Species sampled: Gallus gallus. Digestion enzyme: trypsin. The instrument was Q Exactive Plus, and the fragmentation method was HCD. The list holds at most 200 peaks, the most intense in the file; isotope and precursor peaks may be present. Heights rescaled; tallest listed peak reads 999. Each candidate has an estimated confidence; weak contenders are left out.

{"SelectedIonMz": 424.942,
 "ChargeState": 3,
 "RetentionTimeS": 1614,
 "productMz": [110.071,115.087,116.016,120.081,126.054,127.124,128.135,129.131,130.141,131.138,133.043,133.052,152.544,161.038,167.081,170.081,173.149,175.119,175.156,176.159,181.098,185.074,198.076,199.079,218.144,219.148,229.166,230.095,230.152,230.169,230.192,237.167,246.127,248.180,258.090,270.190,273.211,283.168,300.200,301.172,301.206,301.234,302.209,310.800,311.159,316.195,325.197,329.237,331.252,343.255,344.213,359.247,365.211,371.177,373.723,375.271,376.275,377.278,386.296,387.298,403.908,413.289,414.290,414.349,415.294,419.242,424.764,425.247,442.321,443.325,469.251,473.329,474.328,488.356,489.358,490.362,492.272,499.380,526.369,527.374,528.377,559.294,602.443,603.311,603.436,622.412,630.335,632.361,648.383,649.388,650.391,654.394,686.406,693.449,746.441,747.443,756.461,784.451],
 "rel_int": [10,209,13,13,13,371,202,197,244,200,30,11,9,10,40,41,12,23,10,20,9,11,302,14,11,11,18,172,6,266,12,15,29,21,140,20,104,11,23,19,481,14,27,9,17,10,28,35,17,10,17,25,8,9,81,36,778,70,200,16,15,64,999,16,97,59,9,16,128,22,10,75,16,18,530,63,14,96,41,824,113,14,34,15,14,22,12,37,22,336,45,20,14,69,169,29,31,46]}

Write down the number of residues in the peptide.
It contains 7 residues.

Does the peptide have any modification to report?
Yes, record a TMT 6/10/11-plex tag on the N-terminus, carbamidomethylation on C5 and a TMT 6/10/11-plex tag on K7.

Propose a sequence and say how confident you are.
[TMT6plex]-AIIPC[Carbamidomethyl]IK[TMT6plex]
Assignment confidence: 99%

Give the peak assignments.
tag reporter 127.124
tag reporter 128.135
tag reporter 129.131
tag reporter 130.141
tag reporter 131.138
C(cam) immonium 133.043
int. PC[Carbamidomethyl]-CO 230.095
intact tag 230.169
int. PC[Carbamidomethyl] 258.090
a1+ 273.211
b1+ 301.206
b1+ M+1 302.209
y3++ 325.197
y1-NH3+ 359.247
y4-NH3++ 365.211
y4++ 373.723
y1+ 376.275
y1+ M+1 377.278
a2+ 386.296
a2+ M+1 387.298
b2+ 414.290
b2+ M+1 415.294
y2+ 489.358
y2+ M+1 490.362
a3+ 499.380
b3+ 527.374
b3+ M+1 528.377
y3-NH3+ 632.361
y3+ 649.388
y3+ M+1 650.391
y4+ 746.441
y4+ M+1 747.443
a5+ 756.461
b5+ 784.451

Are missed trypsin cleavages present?
Zero.

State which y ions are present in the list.
y1, y2, y3 and y4.

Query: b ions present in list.
b1, b2, b3 and b5.